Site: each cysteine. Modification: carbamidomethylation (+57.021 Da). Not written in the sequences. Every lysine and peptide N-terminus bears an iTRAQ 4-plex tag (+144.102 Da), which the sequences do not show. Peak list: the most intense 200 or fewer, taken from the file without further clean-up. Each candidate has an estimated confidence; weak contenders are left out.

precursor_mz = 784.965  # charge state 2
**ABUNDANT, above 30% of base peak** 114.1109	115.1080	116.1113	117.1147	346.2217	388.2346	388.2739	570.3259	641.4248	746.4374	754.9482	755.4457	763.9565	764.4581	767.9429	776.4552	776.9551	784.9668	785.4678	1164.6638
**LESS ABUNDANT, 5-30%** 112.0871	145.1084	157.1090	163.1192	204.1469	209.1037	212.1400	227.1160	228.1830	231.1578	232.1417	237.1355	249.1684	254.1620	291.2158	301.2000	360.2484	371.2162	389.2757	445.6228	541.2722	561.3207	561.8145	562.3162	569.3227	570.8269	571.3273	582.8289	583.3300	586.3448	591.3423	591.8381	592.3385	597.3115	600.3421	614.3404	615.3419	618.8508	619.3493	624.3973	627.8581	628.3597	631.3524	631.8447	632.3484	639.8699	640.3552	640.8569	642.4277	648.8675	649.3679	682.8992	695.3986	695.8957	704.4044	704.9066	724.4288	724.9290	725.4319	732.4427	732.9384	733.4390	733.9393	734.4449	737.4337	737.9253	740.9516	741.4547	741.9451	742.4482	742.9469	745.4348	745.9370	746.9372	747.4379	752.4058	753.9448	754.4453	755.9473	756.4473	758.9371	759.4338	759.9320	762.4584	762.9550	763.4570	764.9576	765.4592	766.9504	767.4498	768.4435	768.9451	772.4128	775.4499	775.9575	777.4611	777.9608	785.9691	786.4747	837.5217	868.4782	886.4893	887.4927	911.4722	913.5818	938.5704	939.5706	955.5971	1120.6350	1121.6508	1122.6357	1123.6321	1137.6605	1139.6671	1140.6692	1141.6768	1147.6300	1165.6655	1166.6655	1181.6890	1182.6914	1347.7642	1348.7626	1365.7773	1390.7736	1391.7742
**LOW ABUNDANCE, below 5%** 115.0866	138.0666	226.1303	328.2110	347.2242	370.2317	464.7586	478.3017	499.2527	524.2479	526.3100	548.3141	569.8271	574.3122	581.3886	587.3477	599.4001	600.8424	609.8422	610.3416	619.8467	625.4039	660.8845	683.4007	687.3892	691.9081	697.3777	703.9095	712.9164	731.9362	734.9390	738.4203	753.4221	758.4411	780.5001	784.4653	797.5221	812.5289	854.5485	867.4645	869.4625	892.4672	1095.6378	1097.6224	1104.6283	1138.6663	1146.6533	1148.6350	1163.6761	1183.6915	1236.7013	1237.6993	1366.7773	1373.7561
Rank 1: SRPETGRPRPK
Match confidence: 0.99
Molecular formula: C61[13C]6H117N23[15N]2O18 | Theoretical neutral mass: 1567.9150 Da | Order taken from the database: P3-E4, P8-R9
Fragment ions: 776.46 is precursor-NH3++ | 388.27 is y2+ | 117.11 is reporter | 776.96 is precursor-NH3++ M+1 | 116.11 is reporter | 115.11 is reporter | 114.11 is reporter | 784.97 is precursor++ | 641.42 is y4+ | 785.47 is precursor++ M+1 | 1164.66 is y9-NH3+ | 777.46 is precursor-NH3++ M+2 | 371.22 is b2-NH3+ | 1165.67 is y9-NH3+ M+1 | 775.96 is precursor-H2O++ | 1181.69 is y9+ | 145.11 is intact tag | 591.34 is b9++ | 614.34 is b4+ | 112.09 is imm(R-NH3) | 232.14 is b1+ | 785.97 is precursor++ M+2 | 624.40 is y4-NH3+ | 582.83 is b9-NH3++ | 389.28 is y2+ M+1 | 642.43 is y4+ M+1 | 1182.69 is y9+ M+1 | 586.34 is a4+ | 291.22 is y1+ | 938.57 is y7-NH3+ | 204.15 is a1+ | 597.31 is b4-NH3+ | 777.96 is precursor-NH3++ M+3 | 360.25 is a2+ | 631.35 is b10-NH3++ | 583.33 is b9-NH3++ M+1 | 955.60 is y7+ | 837.52 is y6-NH3+ | 1166.67 is y9-NH3+ M+2 | 615.34 is b4+ M+1 | 541.27 is internal-PETGR | 911.47 is b7-NH3+ | 639.87 is b10++ | 939.57 is y7-NH3+ M+1 | 772.41 is b6+ | 786.47 is precursor++ M+3 | 478.30 is y7++ | 625.40 is y4-NH3+ M+1 | 370.23 is b2-H2O+ | 797.52 is y5+ | 1183.69 is y9+ M+2 | 854.55 is y6+ | 464.76 is b7++ | 587.35 is a4+ M+1 | 1163.68 is b9-H2O+ | 660.88 is y10-NH3++ | 780.50 is y5-NH3+ | 697.38 is b5-H2O+

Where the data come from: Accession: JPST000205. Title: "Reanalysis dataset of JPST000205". Sample species: Homo sapiens. Sample details: strain: HCT116; material: cells; health: colorectal cancer; itraq mix: metastatic clone (116, 117) vs non-metastatic parent clone (114, 115). Peptides were produced with trypsin as the protease. The instrument used was LTQ Orbitrap Velos.